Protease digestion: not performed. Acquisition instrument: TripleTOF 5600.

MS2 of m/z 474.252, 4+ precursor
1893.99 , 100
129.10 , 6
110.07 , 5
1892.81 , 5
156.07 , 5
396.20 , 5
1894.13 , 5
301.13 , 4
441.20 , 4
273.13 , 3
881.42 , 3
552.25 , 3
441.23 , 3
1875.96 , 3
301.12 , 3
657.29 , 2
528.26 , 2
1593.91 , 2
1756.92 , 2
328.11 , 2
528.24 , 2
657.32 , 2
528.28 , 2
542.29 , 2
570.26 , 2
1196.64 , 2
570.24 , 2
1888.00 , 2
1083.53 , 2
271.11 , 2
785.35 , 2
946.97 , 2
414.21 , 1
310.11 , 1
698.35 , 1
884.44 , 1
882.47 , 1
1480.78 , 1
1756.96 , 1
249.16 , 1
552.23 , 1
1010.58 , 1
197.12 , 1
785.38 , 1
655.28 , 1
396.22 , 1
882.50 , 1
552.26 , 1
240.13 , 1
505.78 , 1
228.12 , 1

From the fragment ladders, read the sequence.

Precursor at m/z 474.252 and 4+, hence neutral mass 1892.979 Da.

y series, reading in from the C-terminus, initial value water plus a proton (19.018):
y1 156.07: +137.05 = H
y2 271.11: +115.04 = D
y3 328.11: +57.00 = G
y4 441.20: +113.09 = L/I
y5 570.26: +129.06 = E
y6 698.35: +128.09 = K
y8 882.47: +184.12 = a gap that fits A + L/I (order open)
y9 1010.58: +128.11 = K
y? 1480.78: +470.20 = a gap that this step does not resolve
y? 1756.92: +276.14 = a gap that fits L/I + Y (order open)
The last y ion falls 137.07 short of MH+, which corresponds to H

b ladder (N-terminus first), start = proton (1.007):
b2 301.13: +300.12 = a gap that fits H + Y, or N + W (order open)
b3 414.21: +113.08 = L/I
b4 528.26: +114.05 = N
b5 657.29: +129.03 = E
b6 785.35: +128.06 = Q
b7 884.44: +99.09 = V
b? 1196.64: +312.20 = maybe R + R

The complement of y 1756.92 lies 163.06 from b 301.13: Y

What the steps support is HYLNEQVK(184.12 Da)KELGDH; they leave the rest open. I and L are not distinguished.

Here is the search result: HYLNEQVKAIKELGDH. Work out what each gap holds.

184.12: AI, 184.121 by calculation
The peptide's calculated mass is 1892.974 Da.

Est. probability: 99%
Annotated peaks: prec+ (1893.99), imm H (110.07), y1+ (156.07), b3-H2O+ (396.20), b2+ (301.13), y4+ (441.20), a2+ (273.13), y5-H2O+ (552.25), b5+ (657.29), b4+ (528.26), y14+ (1593.91), y15+ (1756.92), y3+ (328.11), b9++ (542.29), y5+ (570.26), b10+ (1196.64), b9+ (1083.53), y2+ (271.11), b6+ (785.35), b3+ (414.21), y3-H2O+ (310.11), y6+ (698.35), b7+ (884.44), y8+ (882.47), y13+ (1480.78), y9+ (1010.58), y9++ (505.78)